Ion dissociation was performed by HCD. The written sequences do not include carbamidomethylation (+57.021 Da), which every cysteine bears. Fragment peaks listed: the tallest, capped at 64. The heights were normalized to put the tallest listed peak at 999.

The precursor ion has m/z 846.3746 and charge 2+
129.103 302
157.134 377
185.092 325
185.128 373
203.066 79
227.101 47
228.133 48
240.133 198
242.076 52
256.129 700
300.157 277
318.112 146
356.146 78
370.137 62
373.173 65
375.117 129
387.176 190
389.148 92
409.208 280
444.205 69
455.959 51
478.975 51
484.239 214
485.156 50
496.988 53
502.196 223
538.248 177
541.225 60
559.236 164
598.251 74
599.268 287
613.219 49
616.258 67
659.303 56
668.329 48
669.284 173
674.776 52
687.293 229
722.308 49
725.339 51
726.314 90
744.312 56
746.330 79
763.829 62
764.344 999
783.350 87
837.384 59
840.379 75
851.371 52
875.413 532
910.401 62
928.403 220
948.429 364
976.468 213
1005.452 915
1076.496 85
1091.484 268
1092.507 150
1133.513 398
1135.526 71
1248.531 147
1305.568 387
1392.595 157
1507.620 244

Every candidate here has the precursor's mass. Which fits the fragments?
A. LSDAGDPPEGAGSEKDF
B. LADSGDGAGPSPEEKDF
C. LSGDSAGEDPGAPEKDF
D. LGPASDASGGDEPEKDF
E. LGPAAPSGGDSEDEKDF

B

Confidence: 0.99
Peak identities: 764.344: y(6); 1005.452: y(9); 1133.513: y(11); 1305.568: y(13); 157.134: a(2); 185.128: b(2); 948.429: y(8); 185.092: internal-PS; 599.268: internal-PEEKD; 409.208: y(3); 300.157: b(3); 1507.620: y(15); 687.293: b(8); 928.403: b(11); 484.239: internal-PEEK; 538.248: y(4); 669.284: b(8)-H2O; 559.236: b(6); 1392.595: y(14); 1248.531: y(12); 375.117: internal-DSGD; 726.314: b(9)-H2O; 1076.496: y(10); 746.330: y(6)-H2O; 203.066: internal-DS; 356.146: internal-PEE; 598.251: b(7)-H2O; 444.205: b(5); 616.258: b(7); 373.173: internal-EKD; 910.401: b(11)-H2O; 763.829: b(16)++; 541.225: b(6)-H2O; 837.384: precursor-H2O++; 744.312: b(9); 659.303: a(8); 851.371: y(7); 668.329: internal-PSPEEK; 227.101: internal-PE